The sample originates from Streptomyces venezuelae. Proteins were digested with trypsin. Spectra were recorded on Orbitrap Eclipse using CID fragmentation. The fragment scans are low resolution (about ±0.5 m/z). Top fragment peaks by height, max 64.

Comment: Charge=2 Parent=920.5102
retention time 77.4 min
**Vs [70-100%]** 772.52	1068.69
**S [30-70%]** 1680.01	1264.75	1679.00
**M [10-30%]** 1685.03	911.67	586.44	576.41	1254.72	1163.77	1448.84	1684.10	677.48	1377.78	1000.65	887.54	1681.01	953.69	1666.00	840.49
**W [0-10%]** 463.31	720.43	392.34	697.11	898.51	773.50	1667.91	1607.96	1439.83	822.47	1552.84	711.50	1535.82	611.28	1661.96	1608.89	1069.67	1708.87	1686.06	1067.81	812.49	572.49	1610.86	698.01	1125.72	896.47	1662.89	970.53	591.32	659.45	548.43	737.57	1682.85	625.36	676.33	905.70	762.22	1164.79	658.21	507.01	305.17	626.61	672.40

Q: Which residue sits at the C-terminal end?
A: R, that is, arginine.

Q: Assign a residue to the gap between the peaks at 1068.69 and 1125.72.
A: Taking the difference yields 57.03, in agreement with glycine (G), residue mass 57.02.

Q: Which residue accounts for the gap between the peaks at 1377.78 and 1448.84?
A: The match is alanine (A): gap 71.06, residue mass 71.04.

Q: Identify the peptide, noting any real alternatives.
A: (+304.21)-SAITYLDGEQGILR, probability 99%

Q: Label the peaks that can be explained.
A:
772.52 → y7
1068.69 → b7
1264.75 → y11
911.67 → precursor-H2O++
586.44 → y5
576.41 → b3
1254.72 → b9
1163.77 → y10
1448.84 → y13
677.48 → b4
1377.78 → y12
1000.65 → y9
887.54 → y8
953.69 → b6
1666.00 → b13
840.49 → b5
463.31 → b2
392.34 → b1
773.50 → y7 M+1
1439.83 → b11
822.47 → b5-H2O
1552.84 → b12
1535.82 → b12-NH3
1069.67 → b7 M+1
812.49 → a5
1125.72 → b8
659.45 → b4-H2O
548.43 → a3
1164.79 → y10 M+1

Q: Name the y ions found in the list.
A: y5, y7, y8, y9, y10, y11, y12 and y13.

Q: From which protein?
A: Citrate synthase (DEJ47_13510, A0A5P2C4S6), residues 77 to 90 (not unique: other genes encoding it, 4).